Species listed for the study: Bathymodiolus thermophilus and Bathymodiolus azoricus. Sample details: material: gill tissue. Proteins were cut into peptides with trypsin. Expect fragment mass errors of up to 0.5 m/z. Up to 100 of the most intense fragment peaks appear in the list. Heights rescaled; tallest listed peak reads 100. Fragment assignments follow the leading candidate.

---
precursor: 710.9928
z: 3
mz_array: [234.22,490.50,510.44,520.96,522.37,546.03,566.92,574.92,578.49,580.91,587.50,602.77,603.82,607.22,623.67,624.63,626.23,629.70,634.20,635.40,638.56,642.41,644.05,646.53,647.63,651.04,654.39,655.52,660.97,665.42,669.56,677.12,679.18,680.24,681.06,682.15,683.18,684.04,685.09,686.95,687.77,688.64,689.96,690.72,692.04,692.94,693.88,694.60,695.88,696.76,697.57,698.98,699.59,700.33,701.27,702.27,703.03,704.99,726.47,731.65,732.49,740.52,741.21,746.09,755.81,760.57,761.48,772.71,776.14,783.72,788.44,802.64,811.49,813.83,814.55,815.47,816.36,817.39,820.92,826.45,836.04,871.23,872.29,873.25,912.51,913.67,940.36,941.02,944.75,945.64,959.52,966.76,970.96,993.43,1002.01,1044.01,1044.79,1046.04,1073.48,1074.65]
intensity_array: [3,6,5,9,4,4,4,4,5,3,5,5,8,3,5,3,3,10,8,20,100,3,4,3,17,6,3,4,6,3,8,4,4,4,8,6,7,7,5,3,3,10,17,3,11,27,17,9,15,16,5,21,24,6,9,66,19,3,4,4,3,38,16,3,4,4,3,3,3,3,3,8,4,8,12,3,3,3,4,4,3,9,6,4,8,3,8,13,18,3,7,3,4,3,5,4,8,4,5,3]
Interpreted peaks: 234.22 y2 +SK | 912.51 y8 | 520.96 y9^2 +K | 692.04 y12^2 +NID | 740.52 y13^2 +P | 813.83 y14^2 +F | 871.23 y15^2 +N | 944.75 y16^2 +F | 940.36 b16-18^2 | 913.67 y8 iso1
Peptide call: QDFNFPNIDKTDADFESK 99%
Matched intensity: 13%